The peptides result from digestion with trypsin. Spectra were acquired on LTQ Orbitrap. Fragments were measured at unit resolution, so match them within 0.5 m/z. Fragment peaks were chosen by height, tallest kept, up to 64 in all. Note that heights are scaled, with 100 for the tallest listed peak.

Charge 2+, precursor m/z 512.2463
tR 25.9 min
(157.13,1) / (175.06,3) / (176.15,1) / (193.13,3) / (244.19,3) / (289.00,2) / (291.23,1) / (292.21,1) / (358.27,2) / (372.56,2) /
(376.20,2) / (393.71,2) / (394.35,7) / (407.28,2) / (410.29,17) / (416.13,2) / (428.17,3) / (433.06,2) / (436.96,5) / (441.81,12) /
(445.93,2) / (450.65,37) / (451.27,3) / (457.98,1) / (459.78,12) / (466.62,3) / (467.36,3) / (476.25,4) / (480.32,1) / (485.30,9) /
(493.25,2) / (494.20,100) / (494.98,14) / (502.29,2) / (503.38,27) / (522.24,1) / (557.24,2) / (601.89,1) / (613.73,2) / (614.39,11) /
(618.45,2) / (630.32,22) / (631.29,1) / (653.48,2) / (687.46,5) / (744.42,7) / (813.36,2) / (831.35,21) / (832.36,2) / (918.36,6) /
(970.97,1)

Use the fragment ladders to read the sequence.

The precursor at m/z 512.2463, charge 2+, has a neutral mass of 1022.478 Da.

Stepping through the y ions from the C-terminus, beginning from water plus a proton (19.018):
y2 193.13: +174.11 = tentatively S + S
y? 394.35: +201.22 = a gap that could be N + S
y? 557.24: +162.89 = Y
y? 614.39: +57.15 = G
Difference between MH+ and the last y ion: 409.10 = an open gap

b ions: N-terminus first, starting mass one proton (1.007):
b? 410.29: +409.28 = an open gap
b? 467.36: +57.07 = G
b? 630.32: +162.96 = Y
b? 687.46: +57.14 = G
b? 744.42: +56.96 = G
b? 831.35: +86.93 = S
b? 918.36: +87.01 = S
Whole peptide (MH+, less water) minus the last b ion: 87.11 = S

Putting the steps together: (409.28 Da)GYGGSSS. This is not a full sequence.

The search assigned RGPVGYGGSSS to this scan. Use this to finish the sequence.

The gap of 409.28 is RGPV, calculated 409.244.
Whole peptide: calculated 1022.478 Da, measured 1022.478.

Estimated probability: 0.99
Annotation: 175.06: y2-H2O; 193.13: y2; 376.20: y5-H2O; 394.35: y5; 410.29: b4; 459.78: b10(2+); 467.36: b5; 503.38: precursor-H2O(2+); 557.24: y6; 614.39: y7; 630.32: b6; 631.29: b6 isotope; 687.46: b7; 744.42: b8; 813.36: b9-H2O; 831.35: b9; 832.36: b9 isotope; 918.36: b10